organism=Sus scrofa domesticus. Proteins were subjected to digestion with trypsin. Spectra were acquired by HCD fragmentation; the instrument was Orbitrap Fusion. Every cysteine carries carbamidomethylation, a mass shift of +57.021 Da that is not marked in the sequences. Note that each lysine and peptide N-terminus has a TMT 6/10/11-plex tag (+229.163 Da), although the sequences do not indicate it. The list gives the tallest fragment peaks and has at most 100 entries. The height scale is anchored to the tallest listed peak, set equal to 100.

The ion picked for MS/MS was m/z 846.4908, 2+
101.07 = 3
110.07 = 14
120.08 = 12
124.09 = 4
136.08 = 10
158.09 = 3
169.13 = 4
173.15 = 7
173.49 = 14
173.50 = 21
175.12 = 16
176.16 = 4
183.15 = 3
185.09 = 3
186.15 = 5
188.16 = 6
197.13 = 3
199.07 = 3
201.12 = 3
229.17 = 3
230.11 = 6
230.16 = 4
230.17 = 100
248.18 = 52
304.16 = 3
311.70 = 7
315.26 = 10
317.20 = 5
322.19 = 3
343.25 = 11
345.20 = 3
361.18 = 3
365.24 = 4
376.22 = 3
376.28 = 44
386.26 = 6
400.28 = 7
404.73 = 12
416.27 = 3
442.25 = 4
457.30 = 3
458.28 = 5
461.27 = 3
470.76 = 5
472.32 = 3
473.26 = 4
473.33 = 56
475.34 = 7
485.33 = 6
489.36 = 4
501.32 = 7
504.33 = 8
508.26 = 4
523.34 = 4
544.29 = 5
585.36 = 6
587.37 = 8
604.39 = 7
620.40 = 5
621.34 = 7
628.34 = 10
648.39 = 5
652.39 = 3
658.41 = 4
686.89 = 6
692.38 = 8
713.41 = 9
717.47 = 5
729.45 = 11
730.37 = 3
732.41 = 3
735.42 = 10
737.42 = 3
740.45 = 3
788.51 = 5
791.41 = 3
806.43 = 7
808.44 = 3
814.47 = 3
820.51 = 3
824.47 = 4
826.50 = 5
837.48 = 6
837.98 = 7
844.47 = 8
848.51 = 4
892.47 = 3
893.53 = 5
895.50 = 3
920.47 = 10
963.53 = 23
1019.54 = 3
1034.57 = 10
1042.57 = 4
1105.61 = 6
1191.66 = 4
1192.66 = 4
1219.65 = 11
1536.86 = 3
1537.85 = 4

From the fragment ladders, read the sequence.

Taking the precursor at m/z 846.4908 with its charge of 2+, we get a neutral mass of 1690.967 Da.

Starting from water plus a proton (19.018), the y series reads from the C-terminus:
y1 376.28: +357.26 = K(+229.16)
y2 473.33: +97.05 = P
y3 587.37: +114.04 = N
y4 658.41: +71.04 = A
y5 729.45: +71.04 = A
y6 844.47: +115.02 = D
y? 1191.66: +347.19 = unidentified residues
The whole peptide (MH+) lies 500.31 above the last y ion, matching unidentified residues

b series read N-terminus first; origin at a proton (1.007):
b1 343.25: +342.24 = L/I with the terminal +229.16
b2 400.28: +57.03 = G
b3 501.32: +101.04 = T
b4 648.39: +147.07 = F
b5 735.42: +87.03 = S
b6 848.51: +113.09 = L/I
b7 963.53: +115.02 = D
b8 1034.57: +71.04 = A
b9 1105.61: +71.04 = A
b10 1219.65: +114.04 = N
The gap from the last b ion to the whole peptide (MH+, less water) is 454.31, which corresponds to perhaps K(+229.16) + P (order unknown)

We match the spectrum to LGTFSLDAANPK, calculated mass 1690.966 Da. The ladders do not distinguish L from I.

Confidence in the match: secure, 99%
Matched peaks:
m/z 120.08: imm. F
m/z 230.17: tag ion
m/z 315.26: a1
m/z 343.25: b1
m/z 376.28: y1
m/z 400.28: b2
m/z 473.33: y2
m/z 501.32: b3
m/z 587.37: y3
m/z 620.40: a4
m/z 648.39: b4
m/z 658.41: y4
m/z 729.45: y5
m/z 735.42: b5
m/z 820.51: a6
m/z 837.48: prec-H2O++
m/z 837.98: prec-NH3++
m/z 844.47: y6
m/z 848.51: b6
m/z 963.53: b7
m/z 1034.57: b8
m/z 1105.61: b9
m/z 1191.66: y9
m/z 1192.66: y9 isotope
m/z 1219.65: b10